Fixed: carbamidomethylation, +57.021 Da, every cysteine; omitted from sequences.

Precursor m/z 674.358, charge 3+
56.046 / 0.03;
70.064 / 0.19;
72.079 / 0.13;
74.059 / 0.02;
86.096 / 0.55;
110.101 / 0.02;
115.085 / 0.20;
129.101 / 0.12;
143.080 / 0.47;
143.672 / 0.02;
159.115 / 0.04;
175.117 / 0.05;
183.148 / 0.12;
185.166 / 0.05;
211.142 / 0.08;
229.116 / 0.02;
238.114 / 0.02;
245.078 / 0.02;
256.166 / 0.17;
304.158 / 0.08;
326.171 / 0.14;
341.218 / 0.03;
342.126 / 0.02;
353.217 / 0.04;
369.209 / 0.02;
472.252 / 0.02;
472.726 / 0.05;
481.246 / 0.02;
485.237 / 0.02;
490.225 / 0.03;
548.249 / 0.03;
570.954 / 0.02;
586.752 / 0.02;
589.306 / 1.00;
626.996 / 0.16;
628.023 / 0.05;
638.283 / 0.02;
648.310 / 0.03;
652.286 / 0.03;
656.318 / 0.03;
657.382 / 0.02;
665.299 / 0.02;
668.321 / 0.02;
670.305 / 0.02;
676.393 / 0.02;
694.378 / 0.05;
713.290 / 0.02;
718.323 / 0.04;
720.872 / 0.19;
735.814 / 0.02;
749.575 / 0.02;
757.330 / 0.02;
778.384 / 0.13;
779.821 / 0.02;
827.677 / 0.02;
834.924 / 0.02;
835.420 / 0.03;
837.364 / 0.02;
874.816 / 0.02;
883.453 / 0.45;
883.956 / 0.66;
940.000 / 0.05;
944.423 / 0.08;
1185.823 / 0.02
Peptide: (+43.01)-VLPIDPSAIKPEDIGEER - 85%; or something unlisted - 15%
Calculated mass: 2020.0477 Da
Intensity explained: 84%
Protein: DUF302 domain-containing protein (HFX_0694, I3R2F7)
Taxon: Haloferax mediterranei
Neutral mass: 2020.052 Da
Residues whose order the peaks leave open: P6-K10, P11-E12, D13-I14, G15-E16
Fragment annotation:
175.117 y1
304.158 y2
490.225 y4
718.323 y6
944.423 y8
472.726 y8(2+)
720.872 y13(2+)
778.384 y14(2+)
834.924 y15(2+)
883.453 y16(2+)
589.306 y16(3+)
940.000 y17(2+)
626.996 y17(3+)
143.080 b1
256.166 b2
353.217 b3
115.085 a1
183.148 int(LP-CO)
211.142 int(LP)
229.116 int(ID)
245.078 int(ED)
326.171 int(PID)
342.126 int(PED)
70.064 Imm-P
72.079 Imm-V
86.096 Imm-L/I
835.420 y15(2+) M+1
883.956 y16(2+) M+1

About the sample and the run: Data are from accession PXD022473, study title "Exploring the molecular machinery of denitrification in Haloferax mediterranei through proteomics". In terms of species, the sample is from Haloferax mediterranei ATCC 33500. For digestion, trypsin was used. These are CID spectra.